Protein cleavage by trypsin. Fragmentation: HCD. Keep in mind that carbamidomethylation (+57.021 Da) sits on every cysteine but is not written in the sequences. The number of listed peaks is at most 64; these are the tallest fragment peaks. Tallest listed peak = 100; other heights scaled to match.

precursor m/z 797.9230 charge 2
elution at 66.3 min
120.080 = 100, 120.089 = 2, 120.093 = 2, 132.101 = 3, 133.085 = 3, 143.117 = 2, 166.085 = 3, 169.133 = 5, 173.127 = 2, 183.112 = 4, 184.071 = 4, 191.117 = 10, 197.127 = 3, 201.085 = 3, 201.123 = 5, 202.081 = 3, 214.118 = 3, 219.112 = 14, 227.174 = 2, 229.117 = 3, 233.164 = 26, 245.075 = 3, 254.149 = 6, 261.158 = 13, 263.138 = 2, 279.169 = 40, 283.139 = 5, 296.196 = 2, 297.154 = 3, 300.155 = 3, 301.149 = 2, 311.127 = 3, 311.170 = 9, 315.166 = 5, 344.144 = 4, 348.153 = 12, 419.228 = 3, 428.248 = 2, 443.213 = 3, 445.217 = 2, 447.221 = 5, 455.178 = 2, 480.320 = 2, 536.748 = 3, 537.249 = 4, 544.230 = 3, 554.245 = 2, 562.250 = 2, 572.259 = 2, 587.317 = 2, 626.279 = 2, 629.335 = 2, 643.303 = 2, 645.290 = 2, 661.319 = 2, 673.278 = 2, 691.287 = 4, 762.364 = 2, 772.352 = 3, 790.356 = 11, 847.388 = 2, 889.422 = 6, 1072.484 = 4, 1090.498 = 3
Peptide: FAEVEDVVNSILFL, 0.99
Mods: none
Calculated mass: 1593.8290 Da
Backbone bonds with an ion: 9 of 13
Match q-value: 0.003
Observed mass: 1593.831 Da
Termini: one end was not made by the enzyme
What each peak is: 132.101 (y_1), 279.169 (y_2), 219.112 (b_2), 348.153 (b_3), 447.221 (b_4), 691.287 (b_6), 790.356 (b_7), 889.422 (b_8), 1090.498 (b_10), 261.158 (y_2-H2O), 673.278 (b_6-H2O), 772.352 (b_7-H2O), 1072.484 (b_10-H2O), 191.117 (a_2), 419.228 (a_4), 762.364 (a_7), 173.127 (int. SI-CO), 183.112 (int. SI-H2O), 184.071 (int. NS-H2O), 201.085 (int. AE), 201.123 (int. SI), 202.081 (int. NS), 214.118 (int. VN), 227.174 (int. IL), 229.117 (int. EV), 245.075 (int. ED), 283.139 (int. VNS-H2O), 297.154 (int. NSI-H2O), 300.155 (int. AEV), 301.149 (int. VNS), 315.166 (int. NSI), 344.144 (int. VED), 428.248 (int. NSIL), 443.213 (int. VEDV), 120.080 (imm F)